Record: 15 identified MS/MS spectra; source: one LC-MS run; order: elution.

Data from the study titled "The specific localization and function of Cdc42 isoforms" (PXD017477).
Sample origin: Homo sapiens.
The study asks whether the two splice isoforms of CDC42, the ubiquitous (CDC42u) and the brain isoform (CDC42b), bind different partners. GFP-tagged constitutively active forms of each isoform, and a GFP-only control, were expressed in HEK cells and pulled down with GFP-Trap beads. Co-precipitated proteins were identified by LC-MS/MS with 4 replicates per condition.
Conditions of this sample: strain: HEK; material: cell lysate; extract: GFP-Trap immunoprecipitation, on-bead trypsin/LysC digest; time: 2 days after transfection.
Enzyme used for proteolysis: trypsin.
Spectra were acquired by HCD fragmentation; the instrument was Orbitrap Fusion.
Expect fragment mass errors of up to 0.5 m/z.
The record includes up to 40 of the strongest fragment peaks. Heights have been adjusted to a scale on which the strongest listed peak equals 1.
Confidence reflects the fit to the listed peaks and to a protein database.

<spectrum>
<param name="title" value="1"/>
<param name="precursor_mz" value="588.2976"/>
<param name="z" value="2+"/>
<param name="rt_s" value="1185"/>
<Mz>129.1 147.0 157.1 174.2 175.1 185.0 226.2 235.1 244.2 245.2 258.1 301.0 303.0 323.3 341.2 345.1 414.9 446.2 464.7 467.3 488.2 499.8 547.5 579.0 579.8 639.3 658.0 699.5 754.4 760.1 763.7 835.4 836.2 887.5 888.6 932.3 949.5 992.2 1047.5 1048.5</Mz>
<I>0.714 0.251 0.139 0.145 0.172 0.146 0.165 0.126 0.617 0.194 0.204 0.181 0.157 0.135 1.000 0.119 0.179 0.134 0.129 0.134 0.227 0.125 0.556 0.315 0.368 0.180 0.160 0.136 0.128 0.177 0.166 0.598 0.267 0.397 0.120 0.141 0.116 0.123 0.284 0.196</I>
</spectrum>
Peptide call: KGCPGSTGFPPK, 90%
Source protein: Serine/threonine-protein kinase MRCK alpha (CDC42BPA, Q5VT25) | Protein's organism: Homo sapiens
Fragment assignments:
| m/z | ion |
|---|---|
| 129.1 | y1-H2O |
| 147.0 | y1 |
| 226.2 | y2-H2O |
| 244.2 | y2 |
| 323.3 | y3-H2O |
| 341.2 | y3 |
| 488.2 | y4 |
| 579.0 | precursor-H2O(2+) |
| 835.4 | b9 |
| 836.2 | b9 M+1 |
| 887.5 | y9 |
| 888.6 | y9 M+1 |
| 932.3 | b10 |
| 1047.5 | y11 |
| 1048.5 | y11 M+1 |

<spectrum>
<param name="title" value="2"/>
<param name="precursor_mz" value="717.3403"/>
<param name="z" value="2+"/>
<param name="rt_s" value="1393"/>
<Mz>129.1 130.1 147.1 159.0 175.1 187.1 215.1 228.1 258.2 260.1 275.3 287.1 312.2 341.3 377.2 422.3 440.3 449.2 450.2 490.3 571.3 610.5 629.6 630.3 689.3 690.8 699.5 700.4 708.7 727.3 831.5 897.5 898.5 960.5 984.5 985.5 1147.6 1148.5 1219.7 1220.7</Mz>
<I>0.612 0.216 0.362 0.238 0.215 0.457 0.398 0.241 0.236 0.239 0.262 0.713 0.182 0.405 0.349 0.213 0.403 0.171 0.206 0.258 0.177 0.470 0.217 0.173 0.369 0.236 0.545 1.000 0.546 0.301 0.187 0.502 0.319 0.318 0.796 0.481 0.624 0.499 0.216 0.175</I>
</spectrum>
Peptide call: TGQYSGIYDCAKK, 90%
Source protein: Mitochondrial adenyl nucleotide antiporter SLC25A24 (SLC25A24, Q6NUK1) | Protein's organism: Homo sapiens
Fragment assignments:
| m/z | ion |
|---|---|
| 129.1 | y1-H2O |
| 147.1 | y1 |
| 159.0 | b2 |
| 258.2 | y2-NH3 |
| 275.3 | y2 |
| 287.1 | b3 |
| 422.3 | a4 |
| 449.2 | y4 |
| 450.2 | b4 |
| 689.3 | b7-H2O |
| 708.7 | precursor-H2O(2+) |
| 727.3 | y6 |
| 897.5 | y8 |
| 898.5 | y8 M+1 |
| 984.5 | y9 |
| 1147.6 | y10 |
| 1148.5 | y10 M+1 |

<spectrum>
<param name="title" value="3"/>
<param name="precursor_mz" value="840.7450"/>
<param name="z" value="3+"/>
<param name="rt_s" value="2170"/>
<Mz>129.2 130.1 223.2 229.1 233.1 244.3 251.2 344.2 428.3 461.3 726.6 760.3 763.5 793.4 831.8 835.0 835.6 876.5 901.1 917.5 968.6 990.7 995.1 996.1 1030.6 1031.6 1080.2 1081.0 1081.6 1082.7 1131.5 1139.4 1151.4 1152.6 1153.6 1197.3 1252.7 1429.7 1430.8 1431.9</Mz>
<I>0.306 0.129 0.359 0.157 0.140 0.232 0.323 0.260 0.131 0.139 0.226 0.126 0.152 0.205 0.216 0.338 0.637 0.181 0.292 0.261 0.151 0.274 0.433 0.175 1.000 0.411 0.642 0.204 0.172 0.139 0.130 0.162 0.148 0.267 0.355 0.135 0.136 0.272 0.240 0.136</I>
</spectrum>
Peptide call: LREEMEEITQQQLVHDKYCK, 90%
Source protein: Serine/threonine-protein kinase mTOR (MTOR, P42345) | Protein's organism: Homo sapiens
Fragment assignments:
| m/z | ion |
|---|---|
| 129.2 | y1-H2O |
| 233.1 | y2-NH3 |
| 760.3 | a6 |
| 793.4 | y6 |
| 835.0 | precursor-H2O(3+) |
| 917.5 | b7 |
| 990.7 | b16(2+) |
| 1030.6 | b8 |
| 1031.6 | b8 M+1 |
| 1131.5 | b9 |

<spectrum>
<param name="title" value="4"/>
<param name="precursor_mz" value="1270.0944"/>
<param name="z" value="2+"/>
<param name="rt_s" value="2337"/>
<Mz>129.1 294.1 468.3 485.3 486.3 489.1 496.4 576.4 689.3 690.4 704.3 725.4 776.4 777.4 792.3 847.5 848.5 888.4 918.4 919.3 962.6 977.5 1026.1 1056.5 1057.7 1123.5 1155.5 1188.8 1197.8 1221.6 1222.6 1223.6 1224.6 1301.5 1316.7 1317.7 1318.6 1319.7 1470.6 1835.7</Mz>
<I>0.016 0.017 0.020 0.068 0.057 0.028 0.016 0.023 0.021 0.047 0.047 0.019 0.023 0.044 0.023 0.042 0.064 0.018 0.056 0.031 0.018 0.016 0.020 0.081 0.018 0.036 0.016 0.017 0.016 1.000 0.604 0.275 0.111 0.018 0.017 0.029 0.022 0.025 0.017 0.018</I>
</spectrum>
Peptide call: MNKDSKPPGNLKECSPWMSDFK, 90%
Source protein: DNA-dependent protein kinase catalytic subunit (PRKDC, P78527) | Protein's organism: Homo sapiens
Fragment assignments:
| m/z | ion |
|---|---|
| 129.1 | y1-H2O |
| 294.1 | y2 |
| 489.1 | b4 |
| 496.4 | y4 |
| 576.4 | b5 |
| 704.3 | b6 |
| 918.4 | y16(2+) |
| 1123.5 | b20(2+) |

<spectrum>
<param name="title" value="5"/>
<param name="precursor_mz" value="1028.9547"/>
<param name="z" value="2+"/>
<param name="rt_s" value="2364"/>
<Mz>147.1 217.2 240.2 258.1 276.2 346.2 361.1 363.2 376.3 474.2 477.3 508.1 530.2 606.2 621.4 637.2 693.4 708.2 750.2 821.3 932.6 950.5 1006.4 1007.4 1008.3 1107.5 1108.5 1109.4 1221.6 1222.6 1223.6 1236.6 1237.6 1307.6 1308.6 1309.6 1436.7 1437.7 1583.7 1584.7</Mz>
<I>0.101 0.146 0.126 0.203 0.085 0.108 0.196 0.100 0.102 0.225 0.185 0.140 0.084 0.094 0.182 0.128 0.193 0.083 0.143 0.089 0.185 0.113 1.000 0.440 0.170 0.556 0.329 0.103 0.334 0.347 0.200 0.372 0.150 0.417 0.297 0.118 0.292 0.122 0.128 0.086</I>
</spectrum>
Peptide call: ICEQFEAETPTDSETTQK, 90%
Source protein: Peroxisomal biogenesis factor 19 (PEX19, P40855) | Protein's organism: Homo sapiens
Fragment assignments:
| m/z | ion |
|---|---|
| 147.1 | y1 |
| 217.2 | b2 |
| 258.1 | y2-NH3 |
| 346.2 | b3 |
| 376.3 | y3 |
| 474.2 | b4 |
| 477.3 | y4 |
| 606.2 | y5 |
| 621.4 | b5 |
| 693.4 | y6 |
| 750.2 | b6 |
| 821.3 | b7 |
| 950.5 | b8 |
| 1006.4 | y9 |
| 1007.4 | y9 M+1 |
| 1107.5 | y10 |
| 1108.5 | y10 M+1 |
| 1236.6 | y11 |
| 1237.6 | y11 M+1 |
| 1307.6 | y12 |
| 1308.6 | y12 M+1 |
| 1436.7 | y13 |
| 1437.7 | y13 M+1 |
| 1583.7 | y14 |
| 1584.7 | y14 M+1 |

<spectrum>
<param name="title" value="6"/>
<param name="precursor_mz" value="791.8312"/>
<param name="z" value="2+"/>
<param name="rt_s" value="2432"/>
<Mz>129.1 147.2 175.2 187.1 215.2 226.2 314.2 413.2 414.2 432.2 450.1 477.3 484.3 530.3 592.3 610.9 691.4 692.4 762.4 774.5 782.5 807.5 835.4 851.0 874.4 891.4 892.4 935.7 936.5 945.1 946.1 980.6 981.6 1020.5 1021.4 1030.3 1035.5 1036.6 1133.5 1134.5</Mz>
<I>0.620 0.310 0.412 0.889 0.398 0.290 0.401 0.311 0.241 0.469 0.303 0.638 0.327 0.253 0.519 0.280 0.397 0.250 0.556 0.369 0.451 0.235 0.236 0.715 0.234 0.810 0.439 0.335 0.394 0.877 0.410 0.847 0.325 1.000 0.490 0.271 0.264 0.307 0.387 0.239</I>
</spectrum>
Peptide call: SGCSDLEEAVDSGADK, 90%
Source protein: Golgi-specific brefeldin A-resistance guanine nucleotide exchange factor 1 (GBF1, Q92538) | Protein's organism: Homo sapiens
Fragment assignments:
| m/z | ion |
|---|---|
| 129.1 | y1-H2O |
| 147.2 | y1 |
| 432.2 | b5-H2O |
| 450.1 | b5 |
| 477.3 | y5 |
| 592.3 | y6 |
| 691.4 | y7 |
| 762.4 | y8 |
| 874.4 | y9-NH3 or b9-H2O |
| 891.4 | y9 |
| 1020.5 | y10 |
| 1021.4 | y10 M+1 |
| 1133.5 | y11 |
| 1134.5 | y11 M+1 |

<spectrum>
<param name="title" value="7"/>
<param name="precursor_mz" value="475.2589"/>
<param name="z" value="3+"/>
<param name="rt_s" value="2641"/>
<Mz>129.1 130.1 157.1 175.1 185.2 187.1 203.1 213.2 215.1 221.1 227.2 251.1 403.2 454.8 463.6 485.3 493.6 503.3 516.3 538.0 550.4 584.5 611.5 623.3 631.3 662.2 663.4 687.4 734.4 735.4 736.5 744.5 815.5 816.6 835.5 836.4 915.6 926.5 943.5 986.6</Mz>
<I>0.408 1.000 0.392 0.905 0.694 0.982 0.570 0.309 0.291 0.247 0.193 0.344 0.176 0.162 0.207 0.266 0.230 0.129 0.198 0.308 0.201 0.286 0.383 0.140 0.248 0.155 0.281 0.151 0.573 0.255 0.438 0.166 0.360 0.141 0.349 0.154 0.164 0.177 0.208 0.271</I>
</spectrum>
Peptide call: TTFMQAIKENIK, 99%
Theoretical neutral mass: 1422.7541 Da | Source protein: Protein diaphanous homolog 3 (DIAPH3, Q9NSV4) | Protein's organism: Homo sapiens
Fragment assignments:
| m/z | ion |
|---|---|
| 129.1 | y1-H2O |
| 175.1 | a2 |
| 185.2 | b2-H2O |
| 203.1 | b2 |
| 485.3 | y4-H2O |
| 503.3 | y4 |
| 538.0 | y9(2+) |
| 611.5 | y10(2+) |
| 631.3 | y5 |
| 662.2 | y11(2+) |
| 744.5 | y6 |
| 815.5 | y7 |
| 816.6 | y7 M+1 |
| 926.5 | y8-NH3 |
| 943.5 | y8 |

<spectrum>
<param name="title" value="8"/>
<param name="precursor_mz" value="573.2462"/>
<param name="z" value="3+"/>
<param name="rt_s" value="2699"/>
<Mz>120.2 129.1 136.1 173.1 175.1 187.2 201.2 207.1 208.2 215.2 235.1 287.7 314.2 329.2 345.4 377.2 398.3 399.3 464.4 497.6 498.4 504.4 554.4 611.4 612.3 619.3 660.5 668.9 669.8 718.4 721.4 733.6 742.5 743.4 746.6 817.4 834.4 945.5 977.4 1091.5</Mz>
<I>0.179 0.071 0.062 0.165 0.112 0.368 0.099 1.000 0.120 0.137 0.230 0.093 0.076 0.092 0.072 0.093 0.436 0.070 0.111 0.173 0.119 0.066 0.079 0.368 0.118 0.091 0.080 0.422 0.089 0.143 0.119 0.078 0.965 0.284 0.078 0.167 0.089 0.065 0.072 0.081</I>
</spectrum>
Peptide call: SFFDNISCDDNRER, 90%
Source protein: Protein LSM14 homolog A (LSM14A, Q8ND56) | Protein's organism: Homo sapiens
Fragment assignments:
| m/z | ion |
|---|---|
| 120.2 | imm F |
| 175.1 | y1 |
| 207.1 | a2 |
| 235.1 | b2 |
| 287.7 | y4(2+) |
| 345.4 | y5(2+) |
| 497.6 | y8(2+) |
| 554.4 | y9(2+) |
| 611.4 | b5 or y10(2+) |
| 668.9 | y11(2+) |
| 733.6 | y12-H2O(2+) |
| 742.5 | y12(2+) |
| 977.4 | y8-NH3 |

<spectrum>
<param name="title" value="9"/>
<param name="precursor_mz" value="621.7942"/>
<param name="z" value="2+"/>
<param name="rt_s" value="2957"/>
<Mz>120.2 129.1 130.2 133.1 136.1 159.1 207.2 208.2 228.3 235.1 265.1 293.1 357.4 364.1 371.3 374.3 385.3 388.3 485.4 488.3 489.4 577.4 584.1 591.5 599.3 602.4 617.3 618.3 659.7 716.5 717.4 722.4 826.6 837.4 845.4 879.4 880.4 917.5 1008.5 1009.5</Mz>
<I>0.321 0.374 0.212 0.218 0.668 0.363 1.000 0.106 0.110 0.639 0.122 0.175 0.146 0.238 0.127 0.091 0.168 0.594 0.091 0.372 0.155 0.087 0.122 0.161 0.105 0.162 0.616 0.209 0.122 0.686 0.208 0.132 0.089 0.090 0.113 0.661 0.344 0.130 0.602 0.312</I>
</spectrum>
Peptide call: AYEYVECPIR, 90%
Source protein: Holocytochrome c-type synthase (HCCS, P53701) | Protein's organism: Homo sapiens
Fragment assignments:
| m/z | ion |
|---|---|
| 136.1 | imm Y |
| 207.2 | a2 |
| 235.1 | b2 |
| 364.1 | b3 |
| 385.3 | y3 |
| 488.3 | y4 |
| 489.4 | y4 M+1 |
| 577.4 | y9-H2O(2+) |
| 599.3 | y5-H2O |
| 617.3 | y5 |
| 618.3 | y5 M+1 |
| 716.5 | y6 |
| 717.4 | y6 M+1 |
| 879.4 | y7 |
| 880.4 | y7 M+1 |
| 1008.5 | y8 |
| 1009.5 | y8 M+1 |

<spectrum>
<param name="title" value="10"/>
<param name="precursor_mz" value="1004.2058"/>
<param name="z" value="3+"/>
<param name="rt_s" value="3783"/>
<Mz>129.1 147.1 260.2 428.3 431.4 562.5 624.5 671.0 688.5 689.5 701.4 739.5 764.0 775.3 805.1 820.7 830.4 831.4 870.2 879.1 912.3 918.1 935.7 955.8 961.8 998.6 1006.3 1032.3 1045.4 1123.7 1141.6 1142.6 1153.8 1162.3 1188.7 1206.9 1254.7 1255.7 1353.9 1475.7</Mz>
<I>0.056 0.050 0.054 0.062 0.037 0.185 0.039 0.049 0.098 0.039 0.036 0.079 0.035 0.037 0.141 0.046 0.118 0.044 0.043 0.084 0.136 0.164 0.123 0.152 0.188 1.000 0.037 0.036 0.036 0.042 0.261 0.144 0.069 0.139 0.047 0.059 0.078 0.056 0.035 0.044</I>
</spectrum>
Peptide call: LALWDRRPDTTAPLTDRQTDSVLELK, 90%
Theoretical neutral mass: 3009.5883 Da | Source protein: Conserved oligomeric Golgi complex subunit 3 (COG3, Q96JB2) | Protein's organism: Homo sapiens
Fragment assignments:
| m/z | ion |
|---|---|
| 129.1 | y1-H2O |
| 147.1 | y1 |
| 260.2 | y2 |
| 562.5 | b9(2+) |
| 688.5 | y6 |
| 689.5 | y6 M+1 |
| 775.3 | b20(3+) |
| 805.1 | y21(3+) |
| 912.3 | b16(2+) |
| 918.1 | b24(3+) |
| 935.7 | y17-H2O(2+) |
| 955.8 | b25(3+) |
| 998.6 | precursor-H2O(3+) |
| 1123.7 | b9 |
| 1162.3 | b20(2+) |
| 1188.7 | y10 |
| 1206.9 | y21(2+) |
| 1475.7 | b13-H2O |

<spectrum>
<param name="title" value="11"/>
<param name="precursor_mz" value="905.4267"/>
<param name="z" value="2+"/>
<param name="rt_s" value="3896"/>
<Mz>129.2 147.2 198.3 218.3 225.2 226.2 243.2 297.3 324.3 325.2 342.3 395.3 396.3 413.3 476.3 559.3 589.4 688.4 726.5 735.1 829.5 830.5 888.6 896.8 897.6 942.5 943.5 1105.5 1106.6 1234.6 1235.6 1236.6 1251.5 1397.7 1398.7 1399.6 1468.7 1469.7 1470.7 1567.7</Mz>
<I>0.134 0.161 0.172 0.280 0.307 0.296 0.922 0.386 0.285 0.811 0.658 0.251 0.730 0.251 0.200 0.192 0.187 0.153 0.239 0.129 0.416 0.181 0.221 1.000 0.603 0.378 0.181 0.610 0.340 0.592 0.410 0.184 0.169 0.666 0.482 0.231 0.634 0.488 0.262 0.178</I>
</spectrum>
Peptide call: QNVAYEYLCHLEEAK, 90%
Source protein: Ras GTPase-activating-like protein IQGAP1 (IQGAP1, P46940) | Protein's organism: Homo sapiens
Fragment assignments:
| m/z | ion |
|---|---|
| 129.2 | y1-H2O |
| 147.2 | y1 |
| 218.3 | y2 |
| 225.2 | b2-H2O |
| 243.2 | b2 |
| 324.3 | b3-H2O |
| 325.2 | b3-NH3 |
| 342.3 | b3 |
| 395.3 | b4-H2O |
| 396.3 | b4-NH3 |
| 413.3 | b4 |
| 476.3 | y4 |
| 559.3 | b5-NH3 |
| 589.4 | y5 |
| 688.4 | b6-NH3 |
| 726.5 | y6 |
| 735.1 | y12(2+) |
| 829.5 | y7 |
| 830.5 | y7 M+1 |
| 896.8 | precursor-H2O(2+) |
| 942.5 | y8 |
| 943.5 | y8 M+1 |
| 1105.5 | y9 |
| 1106.6 | y9 M+1 |
| 1234.6 | y10 |
| 1235.6 | y10 M+1 |
| 1397.7 | y11 |
| 1398.7 | y11 M+1 |
| 1468.7 | y12 |
| 1469.7 | y12 M+1 |
| 1567.7 | y13 |

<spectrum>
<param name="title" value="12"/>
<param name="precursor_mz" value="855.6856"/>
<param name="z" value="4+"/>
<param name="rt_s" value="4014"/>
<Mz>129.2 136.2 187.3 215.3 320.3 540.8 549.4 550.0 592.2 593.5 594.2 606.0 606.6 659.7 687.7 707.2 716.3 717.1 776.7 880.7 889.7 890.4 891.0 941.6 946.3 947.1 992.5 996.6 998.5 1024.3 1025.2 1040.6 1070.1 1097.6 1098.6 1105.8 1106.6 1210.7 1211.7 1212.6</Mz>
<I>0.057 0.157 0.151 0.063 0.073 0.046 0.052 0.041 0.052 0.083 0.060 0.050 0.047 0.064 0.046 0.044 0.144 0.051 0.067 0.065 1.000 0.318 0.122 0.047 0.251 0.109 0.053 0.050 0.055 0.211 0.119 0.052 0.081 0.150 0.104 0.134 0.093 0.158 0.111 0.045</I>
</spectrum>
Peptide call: TLSALRSPDVGLYGVIPECGETYHSDLAEAKK, 90%
Source protein: Ras GTPase-activating-like protein IQGAP1 (IQGAP1, P46940) | Protein's organism: Homo sapiens
Fragment assignments:
| m/z | ion |
|---|---|
| 129.2 | y1-H2O |
| 136.2 | imm Y |
| 187.3 | a2 |
| 215.3 | b2 |
| 549.4 | b11(2+) |
| 593.5 | y16(3+) |
| 606.0 | b12(2+) |
| 659.7 | y6 |
| 716.3 | b14(2+) |
| 776.7 | y14(2+) |
| 880.7 | y16-H2O(2+) |
| 889.7 | y16(2+) |
| 941.6 | b9 |
| 946.3 | y17(2+) |
| 998.5 | y9 |
| 1024.3 | y19(2+) |
| 1040.6 | b10 |
| 1097.6 | b11 |
| 1098.6 | b11 M+1 |
| 1105.8 | y20(2+) |
| 1210.7 | b12 |

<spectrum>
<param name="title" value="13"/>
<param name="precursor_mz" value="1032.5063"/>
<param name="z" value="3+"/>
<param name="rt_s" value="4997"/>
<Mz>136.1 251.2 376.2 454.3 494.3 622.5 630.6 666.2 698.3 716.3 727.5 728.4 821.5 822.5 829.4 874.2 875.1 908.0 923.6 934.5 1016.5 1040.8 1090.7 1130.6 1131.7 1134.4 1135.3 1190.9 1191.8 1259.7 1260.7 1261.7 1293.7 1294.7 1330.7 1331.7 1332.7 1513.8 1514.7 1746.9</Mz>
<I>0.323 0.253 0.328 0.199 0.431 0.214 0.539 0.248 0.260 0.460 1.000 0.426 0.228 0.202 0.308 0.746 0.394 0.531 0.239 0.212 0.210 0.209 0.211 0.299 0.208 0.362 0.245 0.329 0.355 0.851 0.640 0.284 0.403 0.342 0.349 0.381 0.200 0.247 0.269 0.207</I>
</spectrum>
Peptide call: MEDPGSVLSTACGTPGYVAPEVLAQKPYSK, 90%
Source protein: Calcium/calmodulin-dependent protein kinase type 1 (CAMK1, Q14012) | Protein's organism: Homo sapiens
Fragment assignments:
| m/z | ion |
|---|---|
| 136.1 | imm Y |
| 376.2 | b3 |
| 494.3 | y4 |
| 622.5 | y5 |
| 630.6 | y11(2+) |
| 666.2 | y12(2+) |
| 698.3 | b7-H2O |
| 716.3 | b7 |
| 727.5 | y21(3+) |
| 821.5 | y7 |
| 829.4 | b8 |
| 874.2 | y16(2+) |
| 934.5 | y8 |
| 1090.7 | y21(2+) |
| 1134.4 | y22(2+) |
| 1190.9 | y23(2+) |
| 1259.7 | y11 |
| 1260.7 | y11 M+1 |
| 1330.7 | y12 |
| 1746.9 | y16 |

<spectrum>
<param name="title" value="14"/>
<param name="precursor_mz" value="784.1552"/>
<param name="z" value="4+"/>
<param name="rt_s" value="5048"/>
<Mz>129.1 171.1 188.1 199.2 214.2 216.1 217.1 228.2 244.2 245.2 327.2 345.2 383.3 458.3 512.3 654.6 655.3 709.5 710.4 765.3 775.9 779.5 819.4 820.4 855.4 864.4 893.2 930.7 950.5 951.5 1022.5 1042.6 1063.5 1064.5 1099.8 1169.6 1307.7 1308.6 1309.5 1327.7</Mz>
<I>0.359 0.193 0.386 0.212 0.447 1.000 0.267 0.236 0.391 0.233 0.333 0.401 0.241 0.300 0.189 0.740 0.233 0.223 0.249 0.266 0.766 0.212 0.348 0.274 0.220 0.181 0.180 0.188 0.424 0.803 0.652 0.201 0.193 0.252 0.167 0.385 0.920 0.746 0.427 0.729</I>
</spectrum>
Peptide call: NTEILAALKENSSEVVQPFLMGCGTKEPK, 90%
Source protein: Protein MON2 homolog (MON2, Q7Z3U7) | Protein's organism: Homo sapiens
Fragment assignments:
| m/z | ion |
|---|---|
| 129.1 | y1-H2O |
| 188.1 | a2 |
| 199.2 | b2-NH3 |
| 216.1 | b2 |
| 244.2 | y2 |
| 327.2 | b3-H2O |
| 345.2 | b3 |
| 458.3 | b4 |
| 512.3 | y14(3+) |
| 654.6 | y12(2+) |
| 819.4 | y8 |
| 855.4 | y24(3+) |
| 893.2 | y25(3+) |
| 930.7 | y26(3+) |
| 950.5 | y9 |
| 1063.5 | y10 |
| 1307.7 | y12 |
| 1308.6 | y12 M+1 |

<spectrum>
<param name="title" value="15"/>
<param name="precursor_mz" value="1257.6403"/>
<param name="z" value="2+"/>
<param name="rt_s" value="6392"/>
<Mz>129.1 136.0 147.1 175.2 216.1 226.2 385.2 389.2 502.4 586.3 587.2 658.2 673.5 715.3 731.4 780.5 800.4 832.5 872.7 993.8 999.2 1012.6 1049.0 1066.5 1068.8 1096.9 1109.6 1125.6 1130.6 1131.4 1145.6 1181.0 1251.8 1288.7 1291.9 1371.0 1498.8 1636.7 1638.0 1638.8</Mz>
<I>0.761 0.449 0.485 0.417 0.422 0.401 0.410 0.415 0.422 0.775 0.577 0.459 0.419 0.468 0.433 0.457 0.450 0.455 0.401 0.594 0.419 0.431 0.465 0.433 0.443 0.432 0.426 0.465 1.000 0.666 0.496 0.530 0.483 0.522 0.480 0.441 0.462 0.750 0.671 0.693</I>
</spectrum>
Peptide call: SQALEFPDQPDIAEDLKDLITR, 90%
Theoretical neutral mass: 2513.2649 Da | Source protein: Calcium/calmodulin-dependent protein kinase kinase 2 (CAMKK2, Q96RR4) | Protein's organism: Homo sapiens
Fragment assignments:
| m/z | ion |
|---|---|
| 175.2 | y1 |
| 216.1 | b2 |
| 389.2 | y3 |
| 502.4 | y4 |
| 993.8 | y17(2+) |
| 1498.8 | y13 |